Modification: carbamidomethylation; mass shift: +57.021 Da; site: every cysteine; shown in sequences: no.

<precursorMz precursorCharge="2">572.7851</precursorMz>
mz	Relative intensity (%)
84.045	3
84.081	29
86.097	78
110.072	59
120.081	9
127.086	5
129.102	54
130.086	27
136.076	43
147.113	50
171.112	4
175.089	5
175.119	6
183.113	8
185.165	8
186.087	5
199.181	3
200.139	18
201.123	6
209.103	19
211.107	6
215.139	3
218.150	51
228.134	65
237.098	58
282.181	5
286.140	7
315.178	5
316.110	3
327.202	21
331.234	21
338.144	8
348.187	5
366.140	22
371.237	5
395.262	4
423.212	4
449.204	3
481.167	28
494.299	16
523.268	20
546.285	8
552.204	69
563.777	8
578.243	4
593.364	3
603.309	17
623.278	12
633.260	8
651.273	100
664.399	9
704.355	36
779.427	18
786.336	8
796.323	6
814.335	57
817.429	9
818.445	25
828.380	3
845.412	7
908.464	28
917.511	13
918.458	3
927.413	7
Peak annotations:
imm E-H2O	84.045
imm K-NH3	84.081
imm L/I	86.097
imm H	110.072
y_1-H2O	129.102
y_1-NH3	130.086
imm Y	136.076
y_1	147.113
internal AV	171.112
y_2-H2O	200.139
y_2-NH3	201.123
a_2	209.103
y_2	218.150
b_2	237.098
internal DAV	286.140
y_3	331.234
a_3	338.144
b_3	366.140
internal DAVY	449.204
b_4	481.167
y_4	494.299
y_9++	523.268
b_5	552.204
precursor-H2O++	563.777
y_5	593.364
a_6	623.278
b_6-H2O	633.260
b_6	651.273
y_6	664.399
y_7	779.427
a_7	786.336
b_7-H2O	796.323
b_7	814.335
y_8	908.464
b_8	927.413
Interpretation: (+42.01)-GHEDAVYLAK [confident, 99%]
Modifications: acetylation on the N-terminus
Formula: C51H77N13O17
Monoisotopic mass: 1143.5560 Da
Error: -0.3 ppm
Bond coverage: 9 of 9
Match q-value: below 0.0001

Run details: organism=Sordaria macrospora. Sample conditions: strain: R19027 (wild type); genotype: wild type; genome: PRJNA391581; material: mycelium; time: 7 days; medium: BMM liquid medium; method: trypsin digestion, pH 8. Protease for the digest: trypsin.